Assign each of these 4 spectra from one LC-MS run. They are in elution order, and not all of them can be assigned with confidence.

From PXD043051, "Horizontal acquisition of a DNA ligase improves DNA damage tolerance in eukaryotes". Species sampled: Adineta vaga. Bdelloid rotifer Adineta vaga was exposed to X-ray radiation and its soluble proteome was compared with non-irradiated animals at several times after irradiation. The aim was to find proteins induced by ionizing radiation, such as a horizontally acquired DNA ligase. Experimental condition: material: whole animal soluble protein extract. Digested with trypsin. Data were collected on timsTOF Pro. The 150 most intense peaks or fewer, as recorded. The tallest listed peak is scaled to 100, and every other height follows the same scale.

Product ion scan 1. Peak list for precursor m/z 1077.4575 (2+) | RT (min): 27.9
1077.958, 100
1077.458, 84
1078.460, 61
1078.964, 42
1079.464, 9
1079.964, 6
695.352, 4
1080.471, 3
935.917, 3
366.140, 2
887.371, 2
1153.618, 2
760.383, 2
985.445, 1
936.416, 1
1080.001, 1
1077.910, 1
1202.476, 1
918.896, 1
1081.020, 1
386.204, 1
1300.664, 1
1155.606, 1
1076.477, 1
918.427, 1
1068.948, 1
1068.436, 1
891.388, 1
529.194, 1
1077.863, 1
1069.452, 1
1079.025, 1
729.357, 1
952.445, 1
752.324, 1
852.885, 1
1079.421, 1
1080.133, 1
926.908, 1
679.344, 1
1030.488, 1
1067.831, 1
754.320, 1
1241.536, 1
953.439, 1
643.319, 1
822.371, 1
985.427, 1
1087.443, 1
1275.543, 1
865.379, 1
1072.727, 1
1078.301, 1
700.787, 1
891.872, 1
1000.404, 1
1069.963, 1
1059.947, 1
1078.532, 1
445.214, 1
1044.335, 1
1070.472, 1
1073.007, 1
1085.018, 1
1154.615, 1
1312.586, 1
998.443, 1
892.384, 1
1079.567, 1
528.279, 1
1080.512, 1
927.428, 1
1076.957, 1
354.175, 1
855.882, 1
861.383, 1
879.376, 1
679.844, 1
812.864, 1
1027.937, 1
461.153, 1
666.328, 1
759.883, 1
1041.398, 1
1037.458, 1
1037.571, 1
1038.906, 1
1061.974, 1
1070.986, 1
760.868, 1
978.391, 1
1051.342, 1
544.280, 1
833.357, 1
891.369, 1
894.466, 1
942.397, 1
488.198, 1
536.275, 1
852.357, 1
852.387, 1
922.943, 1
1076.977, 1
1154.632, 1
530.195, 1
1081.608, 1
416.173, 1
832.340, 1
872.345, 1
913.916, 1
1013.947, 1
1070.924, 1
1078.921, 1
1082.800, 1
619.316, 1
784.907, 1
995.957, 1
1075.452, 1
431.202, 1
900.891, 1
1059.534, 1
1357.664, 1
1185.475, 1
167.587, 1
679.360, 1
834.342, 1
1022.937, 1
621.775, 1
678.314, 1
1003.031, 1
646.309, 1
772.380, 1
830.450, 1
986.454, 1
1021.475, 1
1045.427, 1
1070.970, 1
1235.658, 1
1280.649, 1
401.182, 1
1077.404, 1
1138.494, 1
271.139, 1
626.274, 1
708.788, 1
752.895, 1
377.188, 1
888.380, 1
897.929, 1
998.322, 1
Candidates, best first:
  VGNEKDEDEADTVGC(cam)C(cam)SLR, probability 40%
Annotation: 271.139 b3; 528.279 b5; 626.274 b6-17; 643.319 b6; 752.324 y6; 887.371 b8; 888.380 b8 13C; 942.397 y16^2; 952.445 y8; 1027.937 y18^2; 1068.436 precursor-18^2; 1077.458 precursor^2; 1077.958 precursor^2 13C; 1078.460 precursor^2 13C2; 1078.964 precursor^2 13C3; 1087.443 b10; 1138.494 y10; 1185.475 b11-17; 1202.476 b11

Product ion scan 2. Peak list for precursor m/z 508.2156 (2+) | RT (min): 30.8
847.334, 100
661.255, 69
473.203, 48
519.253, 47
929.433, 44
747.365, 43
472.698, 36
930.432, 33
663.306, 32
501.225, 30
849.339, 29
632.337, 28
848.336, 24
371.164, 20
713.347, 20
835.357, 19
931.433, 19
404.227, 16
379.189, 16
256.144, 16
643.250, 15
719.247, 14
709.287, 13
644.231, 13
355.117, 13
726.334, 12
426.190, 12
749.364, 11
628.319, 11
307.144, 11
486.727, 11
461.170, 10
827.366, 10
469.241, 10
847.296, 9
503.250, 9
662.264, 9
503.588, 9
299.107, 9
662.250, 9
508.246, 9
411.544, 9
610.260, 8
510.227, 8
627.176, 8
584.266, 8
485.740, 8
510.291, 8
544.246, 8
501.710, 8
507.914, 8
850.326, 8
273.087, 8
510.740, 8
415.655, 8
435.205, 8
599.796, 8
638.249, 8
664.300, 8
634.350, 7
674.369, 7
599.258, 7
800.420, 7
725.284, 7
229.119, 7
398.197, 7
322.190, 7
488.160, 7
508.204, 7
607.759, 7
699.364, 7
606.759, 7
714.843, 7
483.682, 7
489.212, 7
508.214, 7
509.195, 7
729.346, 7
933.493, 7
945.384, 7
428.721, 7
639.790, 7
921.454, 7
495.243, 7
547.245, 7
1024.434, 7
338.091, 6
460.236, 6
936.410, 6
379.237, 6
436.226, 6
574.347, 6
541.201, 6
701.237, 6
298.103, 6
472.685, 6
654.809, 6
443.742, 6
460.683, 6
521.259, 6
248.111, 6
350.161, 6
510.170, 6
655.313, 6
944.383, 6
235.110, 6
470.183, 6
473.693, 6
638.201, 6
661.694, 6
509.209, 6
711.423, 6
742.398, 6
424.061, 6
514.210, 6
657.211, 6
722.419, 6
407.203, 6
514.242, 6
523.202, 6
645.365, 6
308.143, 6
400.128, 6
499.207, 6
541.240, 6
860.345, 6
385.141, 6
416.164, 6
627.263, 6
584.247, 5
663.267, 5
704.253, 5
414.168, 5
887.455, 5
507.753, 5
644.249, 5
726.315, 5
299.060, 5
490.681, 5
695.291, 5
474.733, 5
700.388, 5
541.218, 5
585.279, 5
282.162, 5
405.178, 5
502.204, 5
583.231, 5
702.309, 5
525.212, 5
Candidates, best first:
  APWC(cam)GHC(cam)K, probability 85%
Annotation: 307.144 y2; 355.117 int C(cam)GH; 415.655 y6-17^2; 426.190 y3-18; 472.698 y7^2; 499.207 precursor-18^2; 501.225 y4; 508.214 precursor^2; 541.201 int WC(cam)GH; 638.249 int PWC(cam)GH; 644.231 y5-17; 661.255 y5; 709.287 b6; 847.334 y6; 848.336 y6 13C; 944.383 y7; 945.384 y7 13C

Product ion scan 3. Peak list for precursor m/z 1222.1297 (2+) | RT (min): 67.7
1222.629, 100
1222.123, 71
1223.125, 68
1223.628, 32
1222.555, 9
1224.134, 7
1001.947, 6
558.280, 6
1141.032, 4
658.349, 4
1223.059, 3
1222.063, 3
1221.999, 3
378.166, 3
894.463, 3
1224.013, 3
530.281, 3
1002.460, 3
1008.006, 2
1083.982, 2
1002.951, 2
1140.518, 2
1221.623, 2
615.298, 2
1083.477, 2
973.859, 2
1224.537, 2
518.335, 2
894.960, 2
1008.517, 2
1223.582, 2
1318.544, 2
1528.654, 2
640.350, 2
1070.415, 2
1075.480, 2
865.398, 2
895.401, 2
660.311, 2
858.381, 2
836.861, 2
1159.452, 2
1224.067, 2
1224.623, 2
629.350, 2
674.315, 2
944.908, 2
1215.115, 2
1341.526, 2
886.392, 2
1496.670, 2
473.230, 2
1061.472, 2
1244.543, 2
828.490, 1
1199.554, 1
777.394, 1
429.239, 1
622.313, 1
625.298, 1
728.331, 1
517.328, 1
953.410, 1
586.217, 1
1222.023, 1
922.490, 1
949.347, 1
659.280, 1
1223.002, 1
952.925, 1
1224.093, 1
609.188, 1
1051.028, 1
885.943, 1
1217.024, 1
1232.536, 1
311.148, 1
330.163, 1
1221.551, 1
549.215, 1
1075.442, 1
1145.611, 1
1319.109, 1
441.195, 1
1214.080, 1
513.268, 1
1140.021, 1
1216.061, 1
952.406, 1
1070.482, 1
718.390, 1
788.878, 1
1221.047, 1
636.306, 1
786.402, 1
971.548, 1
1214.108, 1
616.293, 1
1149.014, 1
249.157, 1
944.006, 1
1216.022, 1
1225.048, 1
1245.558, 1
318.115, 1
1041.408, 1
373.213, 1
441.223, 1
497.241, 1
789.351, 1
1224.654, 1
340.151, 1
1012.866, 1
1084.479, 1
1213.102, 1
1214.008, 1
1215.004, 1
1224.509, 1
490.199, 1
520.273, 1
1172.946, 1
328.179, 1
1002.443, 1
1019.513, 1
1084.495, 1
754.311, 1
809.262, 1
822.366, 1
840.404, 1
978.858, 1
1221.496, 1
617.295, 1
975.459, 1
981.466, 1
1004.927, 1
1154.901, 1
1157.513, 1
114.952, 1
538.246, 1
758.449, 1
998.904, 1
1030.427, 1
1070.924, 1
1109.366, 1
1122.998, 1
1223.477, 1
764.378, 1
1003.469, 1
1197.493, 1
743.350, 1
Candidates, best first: none found

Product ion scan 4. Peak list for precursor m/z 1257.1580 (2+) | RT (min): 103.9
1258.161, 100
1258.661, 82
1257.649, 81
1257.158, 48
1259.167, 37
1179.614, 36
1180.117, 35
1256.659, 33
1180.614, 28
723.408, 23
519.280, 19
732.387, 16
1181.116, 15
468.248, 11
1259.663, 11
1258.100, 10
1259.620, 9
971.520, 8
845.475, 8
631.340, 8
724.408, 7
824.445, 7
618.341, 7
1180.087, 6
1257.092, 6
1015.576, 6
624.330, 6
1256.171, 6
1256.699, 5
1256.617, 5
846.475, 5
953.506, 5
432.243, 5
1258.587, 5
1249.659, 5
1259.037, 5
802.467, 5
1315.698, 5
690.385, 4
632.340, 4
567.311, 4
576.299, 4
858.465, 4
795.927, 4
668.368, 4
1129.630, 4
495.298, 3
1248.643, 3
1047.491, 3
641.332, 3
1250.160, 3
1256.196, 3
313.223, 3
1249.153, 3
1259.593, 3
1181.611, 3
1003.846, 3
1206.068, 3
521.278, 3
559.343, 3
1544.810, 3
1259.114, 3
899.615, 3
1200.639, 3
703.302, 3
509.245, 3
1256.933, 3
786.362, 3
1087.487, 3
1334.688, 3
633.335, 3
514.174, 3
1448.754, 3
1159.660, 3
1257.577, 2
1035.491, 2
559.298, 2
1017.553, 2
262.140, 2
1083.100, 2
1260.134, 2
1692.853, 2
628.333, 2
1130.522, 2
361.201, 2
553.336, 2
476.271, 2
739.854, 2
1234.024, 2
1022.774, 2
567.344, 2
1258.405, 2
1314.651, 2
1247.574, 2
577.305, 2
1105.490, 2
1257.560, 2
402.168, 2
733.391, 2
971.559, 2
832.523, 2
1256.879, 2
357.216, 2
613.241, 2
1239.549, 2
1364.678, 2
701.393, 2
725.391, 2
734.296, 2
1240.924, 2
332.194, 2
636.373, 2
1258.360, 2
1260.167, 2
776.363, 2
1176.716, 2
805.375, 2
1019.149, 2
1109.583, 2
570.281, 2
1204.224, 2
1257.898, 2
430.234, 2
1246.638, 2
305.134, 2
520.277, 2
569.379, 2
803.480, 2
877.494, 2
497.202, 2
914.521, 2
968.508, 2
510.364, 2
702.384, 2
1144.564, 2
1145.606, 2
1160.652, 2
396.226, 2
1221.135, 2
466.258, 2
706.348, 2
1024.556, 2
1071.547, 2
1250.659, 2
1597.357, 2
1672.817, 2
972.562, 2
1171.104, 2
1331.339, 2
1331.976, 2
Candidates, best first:
  GVPQIEVTFDINANGVLNVSAIDK, probability 65%
Annotation: 262.140 y2; 357.216 y3-18; 495.298 b5; 624.330 b6; 723.408 b7; 724.408 b7 13C; 824.445 b8; 953.506 b9-18; 971.520 b9; 1015.576 y10; 1129.630 y11; 1200.639 y12; 1248.643 precursor-17^2; 1249.153 precursor-17^2 13C; 1249.659 precursor-17^2 13C2; 1250.160 precursor-17^2 13C3